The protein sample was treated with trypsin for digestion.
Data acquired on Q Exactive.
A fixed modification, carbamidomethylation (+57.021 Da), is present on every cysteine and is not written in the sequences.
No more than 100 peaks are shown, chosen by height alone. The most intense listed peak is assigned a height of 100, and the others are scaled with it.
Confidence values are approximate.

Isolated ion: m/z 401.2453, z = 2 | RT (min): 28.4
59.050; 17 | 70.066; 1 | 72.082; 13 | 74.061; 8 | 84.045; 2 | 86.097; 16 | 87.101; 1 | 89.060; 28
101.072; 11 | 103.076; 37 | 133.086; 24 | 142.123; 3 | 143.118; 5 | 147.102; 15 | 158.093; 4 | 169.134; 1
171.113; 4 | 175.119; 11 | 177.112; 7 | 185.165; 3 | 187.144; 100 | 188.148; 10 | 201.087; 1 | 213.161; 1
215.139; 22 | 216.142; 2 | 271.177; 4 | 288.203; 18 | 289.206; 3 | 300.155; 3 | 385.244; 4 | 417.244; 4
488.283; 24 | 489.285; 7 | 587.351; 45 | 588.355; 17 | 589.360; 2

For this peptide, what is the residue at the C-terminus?
Residue: arginine (R).

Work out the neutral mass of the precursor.
Take the m/z, subtract 1.00728, multiply what remains by 2, and you get 800.476 Da.

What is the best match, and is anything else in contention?
1. TLVAELR (0.99)

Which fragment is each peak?
72.08 immonium V
74.06 a1
84.05 immonium E-H2O
86.10 immonium L/I
87.10 immonium L/I isotope
143.12 VA-CO internal
158.09 y1-NH3
171.11 VA internal
175.12 y1
185.17 LV-CO internal
187.14 a2
188.15 a2 isotope
201.09 AE internal
213.16 LV internal
215.14 b2
216.14 b2 isotope
271.18 y2-NH3
288.20 y2
289.21 y2 isotope
300.16 VAE internal
385.24 b4
417.24 y3
488.28 y4
489.29 y4 isotope
587.35 y5
588.36 y5 isotope
589.36 y5 2nd isotope

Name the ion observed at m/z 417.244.
m/z 417.244 corresponds to y3, i.e. the last 3 residues (ELR), charge 1+.

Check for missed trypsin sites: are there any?
Count: 0.

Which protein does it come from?
Heat shock 70-related protein 1, mitochondrial (LMXM_29_2490, E9B121), residues 586 to 592 (shared; other genes: 2).

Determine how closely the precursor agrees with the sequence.
Error +0.6 ppm vs. calculated m/z 401.2451.